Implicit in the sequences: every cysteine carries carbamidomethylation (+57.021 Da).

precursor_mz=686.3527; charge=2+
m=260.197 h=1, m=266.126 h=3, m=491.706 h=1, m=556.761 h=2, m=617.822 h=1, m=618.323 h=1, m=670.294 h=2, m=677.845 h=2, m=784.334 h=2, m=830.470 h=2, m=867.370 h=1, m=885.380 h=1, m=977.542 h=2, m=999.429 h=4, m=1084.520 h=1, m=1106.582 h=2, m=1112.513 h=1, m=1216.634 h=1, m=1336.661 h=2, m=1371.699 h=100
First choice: HQEFQNTNIIK
Confidence: 99%
Elemental formula: C60H94N18O19 | Error: -2.5 ppm | Matched intensity: 99% | Bond coverage: 9 of 10 | From protein: Golgi apparatus membrane protein TVP18 (TVP18, Q04767) | Location: 140-150 | Precursor neutral mass: 1370.691 Da
Explained peaks:
m/z 260.197: y2
m/z 830.470: y7
m/z 977.542: y8
m/z 1106.582: y9
m/z 617.822: y10 2+
m/z 266.126: b2
m/z 670.294: b5
m/z 784.334: b6
m/z 885.380: b7
m/z 999.429: b8
m/z 1112.513: b9
m/z 556.761: b9 2+
m/z 1216.634: y10-H2O
m/z 867.370: b7-H2O
m/z 491.706: b8-NH3 2+
m/z 1084.520: a9
m/z 677.845: precursor-NH3 2+
m/z 1371.699: precursor
m/z 618.323: y10 2+ M+1

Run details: This one is from Saccharomyces cerevisiae. Sample details: strain: BY4741; material: isolated vacuoles; genotype: wild type; time: stationary phase. Proteins were proteolysed with trypsin. Tandem mass spectra were obtained on timsTOF Pro.